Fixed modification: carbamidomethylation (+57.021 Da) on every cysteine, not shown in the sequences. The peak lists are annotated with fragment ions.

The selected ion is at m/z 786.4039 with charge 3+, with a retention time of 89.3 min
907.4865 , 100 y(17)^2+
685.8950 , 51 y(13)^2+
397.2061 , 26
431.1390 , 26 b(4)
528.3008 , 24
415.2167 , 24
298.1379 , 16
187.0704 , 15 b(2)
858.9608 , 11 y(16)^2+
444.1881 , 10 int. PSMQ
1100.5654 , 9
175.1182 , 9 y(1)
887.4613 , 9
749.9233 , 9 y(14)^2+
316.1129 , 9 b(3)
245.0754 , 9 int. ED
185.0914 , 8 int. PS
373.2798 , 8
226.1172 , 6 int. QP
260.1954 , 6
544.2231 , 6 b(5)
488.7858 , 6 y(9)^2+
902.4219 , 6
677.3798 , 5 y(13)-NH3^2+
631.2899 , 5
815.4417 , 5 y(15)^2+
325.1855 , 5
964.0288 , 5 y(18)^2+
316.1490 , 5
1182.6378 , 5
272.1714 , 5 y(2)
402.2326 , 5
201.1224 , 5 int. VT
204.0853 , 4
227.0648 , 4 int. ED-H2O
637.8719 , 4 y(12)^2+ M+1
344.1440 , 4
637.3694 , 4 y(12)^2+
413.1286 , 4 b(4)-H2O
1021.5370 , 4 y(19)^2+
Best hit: DAEDLPSMQPPVTPPSRPAVPR
Confidence: very high, 99%
Calculated mass: 2356.1845 Da | Share of listed intensity explained: 67% | Bond coverage: 12 of 21 | Protein: Striatin (strn, A0A671VTP7) | Measured neutral mass: 2356.190 Da

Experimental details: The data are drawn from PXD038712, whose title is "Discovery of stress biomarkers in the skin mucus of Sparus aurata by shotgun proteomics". Sample: Sparus aurata. Recorded for this sample: material: skin mucus; treatment: hypoxia. Protease: trypsin. The instrument was Q Exactive.